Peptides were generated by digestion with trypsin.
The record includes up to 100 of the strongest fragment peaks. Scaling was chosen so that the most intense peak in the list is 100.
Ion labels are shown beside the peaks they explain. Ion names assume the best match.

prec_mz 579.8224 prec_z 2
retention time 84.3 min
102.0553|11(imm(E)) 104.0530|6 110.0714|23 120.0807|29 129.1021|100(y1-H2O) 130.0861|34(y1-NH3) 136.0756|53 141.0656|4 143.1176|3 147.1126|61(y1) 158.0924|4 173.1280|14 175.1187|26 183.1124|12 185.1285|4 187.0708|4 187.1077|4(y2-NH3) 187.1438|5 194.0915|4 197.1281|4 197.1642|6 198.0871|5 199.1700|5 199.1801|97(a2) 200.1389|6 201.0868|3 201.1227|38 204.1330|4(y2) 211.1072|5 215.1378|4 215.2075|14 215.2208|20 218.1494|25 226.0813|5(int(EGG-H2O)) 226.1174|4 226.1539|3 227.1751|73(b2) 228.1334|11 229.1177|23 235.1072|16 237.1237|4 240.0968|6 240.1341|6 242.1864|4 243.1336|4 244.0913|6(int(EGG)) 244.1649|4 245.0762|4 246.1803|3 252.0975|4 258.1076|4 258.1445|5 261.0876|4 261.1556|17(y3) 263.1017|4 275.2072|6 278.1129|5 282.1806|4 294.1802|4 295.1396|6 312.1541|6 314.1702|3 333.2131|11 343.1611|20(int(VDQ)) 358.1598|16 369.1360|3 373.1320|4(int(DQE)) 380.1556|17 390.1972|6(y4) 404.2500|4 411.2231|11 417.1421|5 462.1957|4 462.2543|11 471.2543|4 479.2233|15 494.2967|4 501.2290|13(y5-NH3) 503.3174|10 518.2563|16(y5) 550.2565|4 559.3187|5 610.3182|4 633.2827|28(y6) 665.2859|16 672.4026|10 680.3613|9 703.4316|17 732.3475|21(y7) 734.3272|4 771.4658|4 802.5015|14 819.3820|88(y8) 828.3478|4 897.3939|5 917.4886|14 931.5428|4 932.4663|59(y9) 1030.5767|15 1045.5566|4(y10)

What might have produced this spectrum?
LLISVDQEGGK 99%

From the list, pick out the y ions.
y1, y2, y3, y4, y5, y6, y7, y8, y9 and y10.

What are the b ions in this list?
b2.

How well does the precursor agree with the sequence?
m/z calculated: 579.8219. Resulting error: +0.9 ppm.